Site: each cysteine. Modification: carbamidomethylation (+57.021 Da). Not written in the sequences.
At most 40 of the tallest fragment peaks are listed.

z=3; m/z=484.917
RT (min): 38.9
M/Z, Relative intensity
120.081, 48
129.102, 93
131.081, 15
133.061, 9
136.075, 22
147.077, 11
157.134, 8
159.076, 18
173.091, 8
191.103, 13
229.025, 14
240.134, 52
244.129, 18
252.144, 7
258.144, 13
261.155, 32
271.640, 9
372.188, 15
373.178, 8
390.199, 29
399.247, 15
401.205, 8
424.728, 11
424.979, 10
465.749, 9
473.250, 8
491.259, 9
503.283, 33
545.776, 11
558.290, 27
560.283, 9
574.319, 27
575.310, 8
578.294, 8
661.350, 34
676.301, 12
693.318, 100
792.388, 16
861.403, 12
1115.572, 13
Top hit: KFNTSDVSAIEKN - confident, 99%
Calculated monoisotopic mass: 1451.7256 Da; Explained intensity: 65%; Backbone bonds with an ion: 9 of 12; Stretches of unproven order: K1-T4
Matched peaks: {"imm F": 120.081, "y2++": 131.081, "y1": 133.061, "int SA": 159.076, "int EK-H2O": 240.134, "y2-NH3": 244.129, "y4++": 252.144, "int EK": 258.144, "y2": 261.155, "y3-H2O": 372.188, "y3": 390.199, "int SAIE": 401.205, "b4-H2O": 473.250, "b4": 491.259, "y4": 503.283, "b5-H2O": 560.283, "y5": 574.319, "b5": 578.294, "y6": 661.350, "b6-NH3": 676.301, "b6": 693.318, "b7": 792.388, "b8-H2O": 861.403}

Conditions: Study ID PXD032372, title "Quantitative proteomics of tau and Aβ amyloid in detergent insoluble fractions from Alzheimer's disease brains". The sample comes from Homo sapiens. Recorded for this sample: material: frontal cortex; clinical group: Alzheimer's disease. Digestion: Lys-N. Note that the data were acquired on Orbitrap Eclipse with HCD fragmentation.